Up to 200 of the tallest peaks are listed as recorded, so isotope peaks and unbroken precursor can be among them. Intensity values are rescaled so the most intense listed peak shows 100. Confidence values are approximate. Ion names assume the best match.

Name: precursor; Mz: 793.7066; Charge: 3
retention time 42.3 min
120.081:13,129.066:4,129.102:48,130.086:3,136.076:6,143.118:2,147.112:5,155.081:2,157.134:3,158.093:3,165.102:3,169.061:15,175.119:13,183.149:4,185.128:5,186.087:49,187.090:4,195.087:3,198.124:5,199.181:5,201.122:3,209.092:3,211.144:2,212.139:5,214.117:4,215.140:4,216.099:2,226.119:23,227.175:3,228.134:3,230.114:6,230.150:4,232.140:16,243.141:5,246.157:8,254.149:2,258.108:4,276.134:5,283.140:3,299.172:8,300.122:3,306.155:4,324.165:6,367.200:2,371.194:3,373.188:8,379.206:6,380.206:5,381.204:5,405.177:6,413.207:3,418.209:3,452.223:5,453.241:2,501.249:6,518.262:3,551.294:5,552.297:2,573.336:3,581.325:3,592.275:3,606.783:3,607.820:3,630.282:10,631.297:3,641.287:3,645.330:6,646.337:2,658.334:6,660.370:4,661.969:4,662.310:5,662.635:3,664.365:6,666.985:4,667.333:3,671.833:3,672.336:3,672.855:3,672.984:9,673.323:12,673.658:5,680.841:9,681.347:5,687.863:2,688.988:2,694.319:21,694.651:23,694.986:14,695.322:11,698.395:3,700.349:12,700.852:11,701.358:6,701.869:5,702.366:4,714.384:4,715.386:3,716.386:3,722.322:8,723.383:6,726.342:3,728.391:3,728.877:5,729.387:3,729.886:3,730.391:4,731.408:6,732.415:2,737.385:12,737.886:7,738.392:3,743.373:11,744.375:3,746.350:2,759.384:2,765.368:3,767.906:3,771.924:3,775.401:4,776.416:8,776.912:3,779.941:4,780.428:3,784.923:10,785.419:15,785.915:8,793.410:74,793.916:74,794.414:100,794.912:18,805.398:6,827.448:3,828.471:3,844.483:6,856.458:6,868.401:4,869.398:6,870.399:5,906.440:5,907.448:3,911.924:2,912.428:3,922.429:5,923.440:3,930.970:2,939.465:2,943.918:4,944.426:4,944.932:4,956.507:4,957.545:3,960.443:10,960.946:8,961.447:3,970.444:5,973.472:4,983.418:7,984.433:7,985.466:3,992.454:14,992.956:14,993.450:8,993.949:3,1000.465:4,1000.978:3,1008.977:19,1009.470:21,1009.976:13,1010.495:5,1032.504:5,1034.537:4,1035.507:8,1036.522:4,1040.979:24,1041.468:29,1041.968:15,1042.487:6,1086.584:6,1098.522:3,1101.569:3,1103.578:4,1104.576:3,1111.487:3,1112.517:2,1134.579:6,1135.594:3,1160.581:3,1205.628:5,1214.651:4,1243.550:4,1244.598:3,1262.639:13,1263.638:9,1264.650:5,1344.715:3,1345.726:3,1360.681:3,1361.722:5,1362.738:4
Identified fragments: Imm-F (120.08); a2 (158.09); b2-NH3 (169.06); y1 (175.12); b2 (186.09); b2 13C (187.09); y2 (246.16); int GPQ (283.14); b3 (299.17); int PPGPQD (592.28); y18^3 (694.32); y18^3 13C (694.65); y18^3 13C2 (694.99); y18^3 13C3 (695.32); y6 (722.32); b8 (775.40); y7-CH4SO (805.40); y7 (869.40); y7 13C (870.40); y8-CH4SO (906.44); y8-CH4SO 13C (907.45); y16-CH4SO^2 (911.92); y16-CH4SO^2 13C (912.43); y16^2 (943.92); y16^2 13C (944.43); y16^2 13C2 (944.93); y17-CH4SO^2 (960.44); y17-CH4SO^2 13C (960.95); y17-CH4SO^2 13C2 (961.45); y8 (970.44); y17^2 (992.45); y17^2 13C (992.96); y17^2 13C2 (993.45); y17^2 13C3 (993.95); y18-CH4SO^2 (1008.98); y18-CH4SO^2 13C (1009.47); y18-CH4SO^2 13C2 (1009.98); y9-CH4SO (1034.54); y18^2 (1040.98); y9 (1098.52)
Possible sequences:
1) GQLPPGPQDEFDKTFSM[Oxidation]NQAR - 99%
Modifications: oxidation on M17
Precursor mass error: +0.8 ppm
Share of listed intensity explained: 27%
Bond coverage: 11 of 20

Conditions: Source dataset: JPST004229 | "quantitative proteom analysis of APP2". The biological source of the sample is Arabidopsis thaliana. The enzyme used for digestion was trypsin. Note that the data were acquired on Orbitrap Exploris 480 with HCD fragmentation.